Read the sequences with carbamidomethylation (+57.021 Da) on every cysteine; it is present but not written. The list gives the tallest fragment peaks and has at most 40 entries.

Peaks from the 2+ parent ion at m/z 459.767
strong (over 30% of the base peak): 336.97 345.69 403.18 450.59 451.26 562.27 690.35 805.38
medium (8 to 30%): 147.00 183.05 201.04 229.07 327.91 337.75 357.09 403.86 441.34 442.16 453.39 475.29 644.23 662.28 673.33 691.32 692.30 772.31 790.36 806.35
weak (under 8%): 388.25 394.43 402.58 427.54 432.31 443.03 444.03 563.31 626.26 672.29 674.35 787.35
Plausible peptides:
1. IDQSSLKK (prob. 99%)
Calculated monoisotopic mass: 917.5182 Da | Share of listed intensity explained: 66% | Bond coverage: 7 of 7 | Observed mass: 917.519 Da | Specificity: one end was not made by the enzyme | Order not shown by the fragments: none
Labelled peaks: 147.00 is y1, 201.04 is a2, 229.07 is b2, 345.69 is y6²⁺, 357.09 is b3, 388.25 is y3, 403.18 is y7²⁺, 444.03 is b4, 450.59 is parent-H2O²⁺, 475.29 is y4, 562.27 is y5, 563.31 is y5 13C, 626.26 is b6-H2O, 644.23 is b6, 672.29 is y6-H2O, 673.33 is y6-NH3, 674.35 is y6-NH3 13C, 690.35 is y6, 691.32 is y6 13C, 772.31 is b7, 787.35 is y7-H2O, 805.38 is y7, 806.35 is y7 13C

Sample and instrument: Recorded for this sample: run type: standard; material: synthetic tryptic peptide pool. Instrument used: Orbitrap Fusion ETD. Fragmentation used: CID. Fragment tolerance: 0.5 m/z. The sample consists of synthetic peptides.